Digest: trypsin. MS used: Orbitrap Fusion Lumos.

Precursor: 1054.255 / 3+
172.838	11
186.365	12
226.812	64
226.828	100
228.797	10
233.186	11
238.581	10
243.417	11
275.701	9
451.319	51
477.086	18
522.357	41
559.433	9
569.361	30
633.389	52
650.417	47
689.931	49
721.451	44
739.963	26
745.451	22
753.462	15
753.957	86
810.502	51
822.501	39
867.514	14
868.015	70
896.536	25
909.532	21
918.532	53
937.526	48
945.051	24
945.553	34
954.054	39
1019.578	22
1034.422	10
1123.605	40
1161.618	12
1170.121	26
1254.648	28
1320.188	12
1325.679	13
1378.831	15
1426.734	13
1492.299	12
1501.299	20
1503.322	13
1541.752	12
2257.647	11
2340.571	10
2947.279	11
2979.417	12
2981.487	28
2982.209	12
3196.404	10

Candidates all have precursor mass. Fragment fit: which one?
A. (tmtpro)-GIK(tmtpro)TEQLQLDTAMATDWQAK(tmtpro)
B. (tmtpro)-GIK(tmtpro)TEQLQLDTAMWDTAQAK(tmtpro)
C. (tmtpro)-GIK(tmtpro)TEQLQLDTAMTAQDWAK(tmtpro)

Candidate B.

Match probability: 0.99
Marked peaks: 451.319 is y1; 522.357 is y2; 569.361 is b5 2+; 633.389 is b6 2+; 650.417 is y3; 689.931 is b7 2+; 721.451 is y4; 745.451 is b8-NH3 2+; 753.957 is b8 2+; 810.502 is b9 2+; 822.501 is y5; 868.015 is b10 2+; 909.532 is b11-H2O 2+; 918.532 is b11 2+; 937.526 is y6; 945.051 is b12-H2O 2+; 945.553 is b12-NH3 2+; 954.054 is b12 2+; 1019.578 is b13 2+; 1123.605 is y7; 1161.618 is b15-NH3 2+; 1170.121 is b15 2+; 1254.648 is y8; 1320.188 is b18 2+; 1325.679 is y9; 1426.734 is y10; 1541.752 is y11